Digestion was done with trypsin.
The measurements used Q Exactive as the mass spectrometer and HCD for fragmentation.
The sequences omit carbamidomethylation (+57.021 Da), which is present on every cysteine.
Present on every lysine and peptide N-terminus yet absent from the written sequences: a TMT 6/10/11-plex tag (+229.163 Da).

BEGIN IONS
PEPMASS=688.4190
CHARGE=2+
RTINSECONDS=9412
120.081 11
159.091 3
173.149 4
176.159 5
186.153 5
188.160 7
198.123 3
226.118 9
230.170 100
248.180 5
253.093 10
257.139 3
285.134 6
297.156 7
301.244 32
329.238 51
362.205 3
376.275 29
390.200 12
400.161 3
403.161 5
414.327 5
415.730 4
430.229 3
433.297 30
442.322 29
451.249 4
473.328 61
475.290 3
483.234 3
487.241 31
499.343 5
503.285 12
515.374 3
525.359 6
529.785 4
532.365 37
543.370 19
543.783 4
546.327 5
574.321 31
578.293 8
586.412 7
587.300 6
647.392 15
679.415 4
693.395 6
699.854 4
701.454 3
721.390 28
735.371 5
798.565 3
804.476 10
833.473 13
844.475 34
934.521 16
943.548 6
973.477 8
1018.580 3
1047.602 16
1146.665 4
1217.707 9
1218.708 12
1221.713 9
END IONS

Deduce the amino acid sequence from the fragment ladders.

The precursor has m/z 688.4190 and charge 2+, which gives a neutral mass of 1374.823 Da.

y ions read from the C-terminal end; the starting point is water plus a proton (19.018):
y1 376.275: +357.257 = K(+229.16)
y2 433.297: +57.022 = G
y3 532.365: +99.068 = V
y4 647.392: +115.027 = D
y5 833.473: +186.081 = W
y6 934.521: +101.048 = T
y7 1047.602: +113.081 = L/I
From the end of the y ladder to the whole peptide (MH+): 328.23 = V with the terminal +229.16

The b series goes from the N-terminus, and its starting value is a proton (1.007):
b1 329.238: +328.231 = V with the terminal +229.16
b2 442.322: +113.084 = L/I
b3 543.370: +101.048 = T
b5 844.475: +301.105 = a gap, perhaps D + W
b6 943.548: +99.073 = V
Subtracting water and the last b ion from MH+: 414.27 = a gap, perhaps G + K(+229.16)

For the matched peptide, VLTWDVGK, the calculated mass is 1374.828 Da. These steps cannot tell L from I.

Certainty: very strong, 99%
Fragment ions: 159.091: imm. W, 230.170: cleaved tag, 301.244: a1, 329.238: b1, 376.275: y1, 403.161: internal TWD, 414.327: a2, 433.297: y2, 442.322: b2, 515.374: a3, 525.359: b3-H2O, 532.365: y3, 543.370: b3, 647.392: y4, 679.415: prec-H2O++, 833.473: y5, 844.475: b5, 934.521: y6, 943.548: b6, 1047.602: y7